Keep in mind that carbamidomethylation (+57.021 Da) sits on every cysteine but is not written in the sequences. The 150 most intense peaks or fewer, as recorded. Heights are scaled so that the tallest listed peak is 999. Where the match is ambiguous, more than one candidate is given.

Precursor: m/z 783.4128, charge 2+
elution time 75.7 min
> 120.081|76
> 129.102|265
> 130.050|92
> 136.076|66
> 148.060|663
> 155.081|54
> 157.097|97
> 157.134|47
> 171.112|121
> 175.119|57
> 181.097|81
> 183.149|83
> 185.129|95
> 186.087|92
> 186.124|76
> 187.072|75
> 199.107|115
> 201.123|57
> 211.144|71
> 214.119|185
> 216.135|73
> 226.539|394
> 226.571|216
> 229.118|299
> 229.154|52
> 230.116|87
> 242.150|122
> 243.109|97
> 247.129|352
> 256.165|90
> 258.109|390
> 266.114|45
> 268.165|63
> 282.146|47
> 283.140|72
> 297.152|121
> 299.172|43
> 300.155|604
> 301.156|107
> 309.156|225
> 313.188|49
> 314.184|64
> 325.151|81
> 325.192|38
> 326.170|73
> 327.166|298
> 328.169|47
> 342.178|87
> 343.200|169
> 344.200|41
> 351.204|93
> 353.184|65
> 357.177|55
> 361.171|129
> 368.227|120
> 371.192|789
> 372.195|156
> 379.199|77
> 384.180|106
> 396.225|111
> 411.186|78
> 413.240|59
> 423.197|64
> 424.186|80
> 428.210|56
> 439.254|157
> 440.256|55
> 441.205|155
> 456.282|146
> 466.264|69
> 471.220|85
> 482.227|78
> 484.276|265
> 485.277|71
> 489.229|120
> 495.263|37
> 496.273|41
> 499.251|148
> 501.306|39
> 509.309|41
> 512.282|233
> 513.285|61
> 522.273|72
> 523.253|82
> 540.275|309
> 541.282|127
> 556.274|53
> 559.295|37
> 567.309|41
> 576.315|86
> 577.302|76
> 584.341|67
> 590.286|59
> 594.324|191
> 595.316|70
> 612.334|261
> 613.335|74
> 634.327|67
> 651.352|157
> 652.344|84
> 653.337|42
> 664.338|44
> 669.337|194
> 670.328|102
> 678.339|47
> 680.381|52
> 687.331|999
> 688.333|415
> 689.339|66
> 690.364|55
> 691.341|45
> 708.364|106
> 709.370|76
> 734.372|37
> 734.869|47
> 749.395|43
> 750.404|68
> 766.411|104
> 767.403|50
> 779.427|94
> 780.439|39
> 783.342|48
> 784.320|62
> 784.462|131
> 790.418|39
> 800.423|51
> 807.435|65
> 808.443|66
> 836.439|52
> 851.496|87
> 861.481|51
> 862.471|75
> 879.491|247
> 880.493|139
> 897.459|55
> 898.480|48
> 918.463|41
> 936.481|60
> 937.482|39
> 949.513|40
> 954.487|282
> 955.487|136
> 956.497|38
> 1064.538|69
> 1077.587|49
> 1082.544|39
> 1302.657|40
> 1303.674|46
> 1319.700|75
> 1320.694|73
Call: LDAALQGPLPTQGGVE
Confidence in the match: high, 99%
Lower-ranked matches: -
Elemental formula: C68H112N18O24 | Precursor error: +0.9 ppm | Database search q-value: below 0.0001 | Taxon: Fervidobacterium pennivorans | Peptide ends: one end was not made by the enzyme | Order not fixed by the main ion series: L1-D2, P10-T11
Interpreted peaks:
129.102 int. GV-CO
130.050 y1-H2O
148.060 y1
155.081 int. GP
157.097 int. GV
157.134 int. AL-CO
171.112 int. PT-CO
181.097 int. PT-H2O
183.149 int. PL-CO
185.129 int. AL
186.087 int. QG
187.072 int. DA
199.107 int. PT
201.123 a2
211.144 int. PL
214.119 int. GGV
229.118 b2
242.150 int. LQ
243.109 int. QGG
247.129 y2
256.165 int. AAL
258.109 int. DAA
268.165 int. GPL
282.146 b3-H2O
283.140 int. QGP
299.172 int. LQG
300.155 b3
301.156 b3 13C
309.156 int. PTQ-H2O
313.188 int. ALQ
327.166 int. PTQ
328.169 int. PTQ 13C
342.178 int. QGGV
343.200 a4
344.200 a4 13C
353.184 b4-H2O
361.171 y4
371.192 b4
372.195 b4 13C
396.225 int. LQGP
441.205 int. PTQGG
456.282 a5
466.264 b5-H2O
471.220 y5-H2O
484.276 b5
485.277 b5 13C
489.229 y5
540.275 int. PTQGGV
541.282 int. PTQGGV 13C
584.341 a6
594.324 b6-H2O
612.334 b6
613.335 b6 13C
651.352 b7-H2O
687.331 y7
688.333 y7 13C
689.339 y7 13C2
766.411 b8
851.496 a9
861.481 b9-H2O
862.471 b9-NH3
879.491 b9
880.493 b9 13C
897.459 y9
936.481 y10-H2O
937.482 y10-H2O 13C
954.487 y10
955.487 y10 13C
956.497 y10 13C2
1064.538 y11-H2O
1077.587 b11
1082.544 y11
1302.657 b14-NH3
1319.700 b14
1320.694 b14 13C

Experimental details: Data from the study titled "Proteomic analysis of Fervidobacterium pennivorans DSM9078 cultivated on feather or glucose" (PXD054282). Organism(s): Fervidobacterium pennivorans DSM 9078. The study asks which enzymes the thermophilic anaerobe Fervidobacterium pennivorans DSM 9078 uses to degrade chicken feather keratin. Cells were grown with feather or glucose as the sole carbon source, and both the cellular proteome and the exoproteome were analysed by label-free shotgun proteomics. Experimental condition: strain: DSM 9078; genome: CP003260. Digestion: trypsin. Which instrument? Orbitrap Exploris 480.